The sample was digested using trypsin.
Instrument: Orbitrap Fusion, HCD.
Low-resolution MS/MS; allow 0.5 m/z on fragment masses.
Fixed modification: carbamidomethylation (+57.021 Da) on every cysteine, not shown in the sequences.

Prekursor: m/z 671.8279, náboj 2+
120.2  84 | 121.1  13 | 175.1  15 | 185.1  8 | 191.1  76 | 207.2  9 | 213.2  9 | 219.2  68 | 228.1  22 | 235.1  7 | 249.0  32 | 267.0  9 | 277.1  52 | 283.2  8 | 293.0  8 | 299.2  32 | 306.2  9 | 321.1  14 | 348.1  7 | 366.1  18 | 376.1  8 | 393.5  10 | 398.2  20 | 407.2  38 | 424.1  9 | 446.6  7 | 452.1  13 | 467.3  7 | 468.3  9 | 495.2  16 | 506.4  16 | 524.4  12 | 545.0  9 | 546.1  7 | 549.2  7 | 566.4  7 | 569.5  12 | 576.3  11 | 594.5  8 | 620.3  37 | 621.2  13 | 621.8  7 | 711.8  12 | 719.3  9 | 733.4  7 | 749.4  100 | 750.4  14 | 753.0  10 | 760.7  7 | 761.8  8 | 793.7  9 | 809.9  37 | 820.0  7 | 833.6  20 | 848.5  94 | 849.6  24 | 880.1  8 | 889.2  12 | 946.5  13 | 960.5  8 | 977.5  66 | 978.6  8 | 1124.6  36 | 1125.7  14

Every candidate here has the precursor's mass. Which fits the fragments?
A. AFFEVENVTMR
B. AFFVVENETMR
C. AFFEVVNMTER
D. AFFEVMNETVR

A; AFFEVENVTMR. Matched ions (b and y): 13 for A, 7 for B, 9 for C and 9 for D.

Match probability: 0.99
Peak annotations: 120.2 is immonium F; 175.1 is y1; 191.1 is a2; 219.2 is b2; 306.2 is y2; 348.1 is b3-H2O; 366.1 is b3; 407.2 is y3; 467.3 is a4; 495.2 is b4; 506.4 is y4; 566.4 is a5; 576.3 is b5-H2O; 620.3 is y5; 621.2 is y5 isotope; 749.4 is y6; 750.4 is y6 isotope; 848.5 is y7; 849.6 is y7 isotope; 977.5 is y8; 978.6 is y8 isotope; 1124.6 is y9; 1125.7 is y9 isotope